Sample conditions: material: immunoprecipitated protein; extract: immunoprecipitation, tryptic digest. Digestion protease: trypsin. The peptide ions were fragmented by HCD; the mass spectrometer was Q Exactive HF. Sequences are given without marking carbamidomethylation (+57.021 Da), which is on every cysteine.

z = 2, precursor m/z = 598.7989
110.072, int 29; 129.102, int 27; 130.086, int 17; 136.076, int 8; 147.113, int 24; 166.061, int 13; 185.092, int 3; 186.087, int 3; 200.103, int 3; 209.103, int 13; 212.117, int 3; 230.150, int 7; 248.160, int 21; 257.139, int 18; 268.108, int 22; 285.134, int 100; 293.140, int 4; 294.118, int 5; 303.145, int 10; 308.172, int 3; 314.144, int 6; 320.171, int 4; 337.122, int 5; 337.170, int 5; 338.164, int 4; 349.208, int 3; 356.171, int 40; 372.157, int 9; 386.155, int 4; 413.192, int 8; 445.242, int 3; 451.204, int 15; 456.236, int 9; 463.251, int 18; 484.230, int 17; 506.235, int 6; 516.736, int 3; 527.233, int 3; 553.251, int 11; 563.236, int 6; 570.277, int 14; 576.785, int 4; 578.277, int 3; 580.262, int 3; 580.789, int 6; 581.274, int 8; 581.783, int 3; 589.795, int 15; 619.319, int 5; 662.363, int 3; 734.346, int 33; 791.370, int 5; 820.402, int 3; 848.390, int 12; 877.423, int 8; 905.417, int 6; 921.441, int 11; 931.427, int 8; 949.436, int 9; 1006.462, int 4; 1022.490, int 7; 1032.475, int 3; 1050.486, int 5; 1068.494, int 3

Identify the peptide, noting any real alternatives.
YRGEIDGGTTK, firm, 99%

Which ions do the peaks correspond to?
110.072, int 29 n/a; 129.102, int 27 y1-H2O+; 130.086, int 17 y1-NH3+; 136.076, int 8 imm. Y; 147.113, int 24 y1+; 166.061, int 13 n/a; 185.092, int 3 n/a; 186.087, int 3 n/a; 200.103, int 3 n/a; 209.103, int 13 n/a; 212.117, int 3 n/a; 230.150, int 7 y2-H2O+; 248.160, int 21 y2+; 257.139, int 18 n/a; 268.108, int 22 n/a; 285.134, int 100 n/a; 293.140, int 4 n/a; 294.118, int 5 n/a; 303.145, int 10 b2-NH3+; 308.172, int 3 n/a; 314.144, int 6 n/a; 320.171, int 4 b2+; 337.122, int 5 n/a; 337.170, int 5 n/a; 338.164, int 4 n/a; 349.208, int 3 y3+; 356.171, int 40 n/a; 372.157, int 9 n/a; 386.155, int 4 n/a; 413.192, int 8 n/a; 445.242, int 3 y5-H2O+; 451.204, int 15 n/a; 456.236, int 9 n/a; 463.251, int 18 y5+; 484.230, int 17 n/a; 506.235, int 6 b4+; 516.736, int 3 b10-H2O++; 527.233, int 3 n/a; 553.251, int 11 n/a; 563.236, int 6 n/a; 570.277, int 14 n/a; 576.785, int 4 n/a; 578.277, int 3 y6+; 580.262, int 3 n/a; 580.789, int 6 n/a; 581.274, int 8 n/a; 581.783, int 3 n/a; 589.795, int 15 precursor-H2O++; 619.319, int 5 b5+; 662.363, int 3 n/a; 734.346, int 33 b6+; 791.370, int 5 b7+; 820.402, int 3 y8+; 848.390, int 12 b8+; 877.423, int 8 y9+; 905.417, int 6 n/a; 921.441, int 11 a9+; 931.427, int 8 b9-H2O+; 949.436, int 9 b9+; 1006.462, int 4 n/a; 1022.490, int 7 a10+; 1032.475, int 3 b10-H2O+; 1050.486, int 5 b10+; 1068.494, int 3 n/a

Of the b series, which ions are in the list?
b2, b4, b5, b6, b7, b8, b9 and b10.

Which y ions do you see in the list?
y1, y2, y3, y5, y6, y8 and y9.

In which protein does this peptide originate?
Receptor-like protein kinase FERONIA (FER, Q9SCZ4), residues 551 to 561 (shared; other genes: 4).

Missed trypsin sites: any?
Yes, 1; the enzyme did not cut after R2.